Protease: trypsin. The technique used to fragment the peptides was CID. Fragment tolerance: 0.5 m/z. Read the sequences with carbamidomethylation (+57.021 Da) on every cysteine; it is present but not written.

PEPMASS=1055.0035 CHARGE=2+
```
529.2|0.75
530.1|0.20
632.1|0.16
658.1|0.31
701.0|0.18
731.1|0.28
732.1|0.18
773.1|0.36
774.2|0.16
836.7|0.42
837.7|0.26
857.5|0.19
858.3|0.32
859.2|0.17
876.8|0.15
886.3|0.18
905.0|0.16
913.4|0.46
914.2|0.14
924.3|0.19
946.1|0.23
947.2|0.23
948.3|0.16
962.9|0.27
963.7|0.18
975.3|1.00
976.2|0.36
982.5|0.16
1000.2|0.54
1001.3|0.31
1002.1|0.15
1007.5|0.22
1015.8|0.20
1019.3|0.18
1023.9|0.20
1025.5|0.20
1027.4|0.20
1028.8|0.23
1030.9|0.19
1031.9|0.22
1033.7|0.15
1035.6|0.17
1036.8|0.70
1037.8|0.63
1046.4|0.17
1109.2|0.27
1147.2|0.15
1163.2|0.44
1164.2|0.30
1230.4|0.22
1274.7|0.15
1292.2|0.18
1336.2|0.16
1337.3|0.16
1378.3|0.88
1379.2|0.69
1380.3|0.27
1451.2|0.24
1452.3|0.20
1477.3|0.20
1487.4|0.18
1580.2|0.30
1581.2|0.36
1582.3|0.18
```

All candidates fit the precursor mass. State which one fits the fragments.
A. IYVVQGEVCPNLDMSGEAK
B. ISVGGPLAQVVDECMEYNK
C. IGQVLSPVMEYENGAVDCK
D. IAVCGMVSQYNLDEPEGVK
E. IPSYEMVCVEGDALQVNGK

D, sequence IAVCGMVSQYNLDEPEGVK. Matched b and y ion counts: 1 for A, 2 for B, 1 for C, 17 for D and 4 for E.

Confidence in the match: 99%
Ions assigned: y5 at 529.2 | y5 iso1 at 530.1 | b6 at 632.1 | y6 at 658.1 | b7 at 731.1 | y7 at 773.1 | y7 iso1 at 774.2 | y8 at 886.3 | y16++ at 913.4 | b9 at 946.1 | y17++ at 962.9 | y9 at 1000.2 | y9 iso1 at 1001.3 | b10 at 1109.2 | y10 at 1163.2 | y10 iso1 at 1164.2 | b12 at 1336.2 | b12 iso1 at 1337.3 | y12 at 1378.3 | y12 iso1 at 1379.2 | b13 at 1451.2 | b13 iso1 at 1452.3 | y13 at 1477.3 | b14 at 1580.2 | b14 iso1 at 1581.2